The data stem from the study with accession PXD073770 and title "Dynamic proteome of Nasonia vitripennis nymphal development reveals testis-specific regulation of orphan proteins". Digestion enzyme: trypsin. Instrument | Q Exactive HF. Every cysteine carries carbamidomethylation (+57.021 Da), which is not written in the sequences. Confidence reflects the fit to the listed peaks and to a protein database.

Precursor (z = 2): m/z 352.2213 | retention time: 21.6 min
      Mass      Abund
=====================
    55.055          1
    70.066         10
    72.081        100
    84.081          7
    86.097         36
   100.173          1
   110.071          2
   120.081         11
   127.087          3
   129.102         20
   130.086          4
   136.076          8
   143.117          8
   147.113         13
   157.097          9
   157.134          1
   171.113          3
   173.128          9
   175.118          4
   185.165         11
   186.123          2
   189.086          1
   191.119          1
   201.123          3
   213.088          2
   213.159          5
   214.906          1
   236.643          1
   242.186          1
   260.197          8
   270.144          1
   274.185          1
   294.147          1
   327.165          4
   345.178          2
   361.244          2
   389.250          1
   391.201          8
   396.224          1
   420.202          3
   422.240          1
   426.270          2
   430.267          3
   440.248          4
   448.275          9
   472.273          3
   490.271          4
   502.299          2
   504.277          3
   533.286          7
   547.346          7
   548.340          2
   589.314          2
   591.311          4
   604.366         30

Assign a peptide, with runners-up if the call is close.
VGVSTIK (0.99)

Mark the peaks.
72.081	V immonium
84.081	K-NH3 immonium
86.097	L/I immonium
129.102	a(2)
130.086	y(1)-NH3
147.113	y(1)
157.097	b(2)
189.086	internal-ST
242.186	y(2)-H2O
260.197	y(2)
345.178	internal-GVST
361.244	y(3)
430.267	y(4)-H2O
448.275	y(4)
547.346	y(5)
604.366	y(6)

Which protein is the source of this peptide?
Intersectin-1 (A0A7M7QKQ7), residues 697 to 703 (not unique: other genes encoding it, 16).